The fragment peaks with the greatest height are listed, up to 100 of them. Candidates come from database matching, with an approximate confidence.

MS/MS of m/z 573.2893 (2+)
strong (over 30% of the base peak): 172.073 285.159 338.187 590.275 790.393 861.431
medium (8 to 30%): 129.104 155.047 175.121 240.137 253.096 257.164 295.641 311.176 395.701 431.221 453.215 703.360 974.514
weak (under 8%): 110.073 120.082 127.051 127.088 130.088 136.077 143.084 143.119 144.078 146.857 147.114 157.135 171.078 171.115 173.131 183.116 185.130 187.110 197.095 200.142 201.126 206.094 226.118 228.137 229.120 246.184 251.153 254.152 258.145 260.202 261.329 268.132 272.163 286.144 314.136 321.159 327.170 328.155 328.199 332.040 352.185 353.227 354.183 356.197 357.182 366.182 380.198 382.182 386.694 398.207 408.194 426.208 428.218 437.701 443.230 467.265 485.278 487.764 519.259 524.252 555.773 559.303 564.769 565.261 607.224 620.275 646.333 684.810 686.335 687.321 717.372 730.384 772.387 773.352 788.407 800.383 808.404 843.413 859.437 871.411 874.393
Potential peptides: {"GNLASIHDYR": "99%"}
Explained intensity: 73%
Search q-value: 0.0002
Residues the ladder does not order: G1-N2
Annotated peaks: 338.187 is y(2)+, 790.393 is y(6)+, 861.431 is y(7)+, 172.073 is b(2)+, 590.275 is y(4)+, 285.159 is b(3)+, 703.360 is y(5)+, 453.215 is y(3)+, 974.514 is y(8)+, 175.121 is y(1)+, 431.221 is y(7)++, 155.047 is b(2)-NH3+, 257.164 is a(3)+, 253.096 is HD internal, 395.701 is y(6)++, 487.764 is y(8)++, 110.073 is Imm-H, 808.404 is b(8)+, 201.126 is SI internal, 843.413 is y(7)-H2O+, 356.197 is b(4)+, 321.159 is y(2)-NH3+, 200.142 is NL-CO internal, 185.130 is LA internal, 268.132 is b(3)-NH3+, 426.208 is b(5)-NH3+, 352.185 is y(5)++, 228.137 is NL internal, 443.230 is b(5)+, 772.387 is y(6)-H2O+, 136.077 is Imm-Y, 173.131 is SI-CO internal, 254.152 is LAS-H2O internal, 157.135 is LA-CO internal, 272.163 is LAS internal, 183.116 is SI-H2O internal, 686.335 is y(5)-NH3+, 386.694 is y(6)-H2O++, 366.182 is IHD internal, 251.153 is IH internal, 328.199 is a(4)+, 144.078 is a(2)+

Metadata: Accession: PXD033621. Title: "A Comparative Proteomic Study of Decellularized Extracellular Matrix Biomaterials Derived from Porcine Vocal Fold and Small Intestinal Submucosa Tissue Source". The sample was sourced from Sus scrofa. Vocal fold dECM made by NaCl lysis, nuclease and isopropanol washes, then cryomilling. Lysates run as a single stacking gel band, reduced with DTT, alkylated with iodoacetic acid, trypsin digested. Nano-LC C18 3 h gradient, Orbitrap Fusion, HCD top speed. Sample conditions: material: small intestinal submucosa; treatment: decellularized (commercial). Protease for the digest: trypsin. Acquisition instrument: Orbitrap Fusion.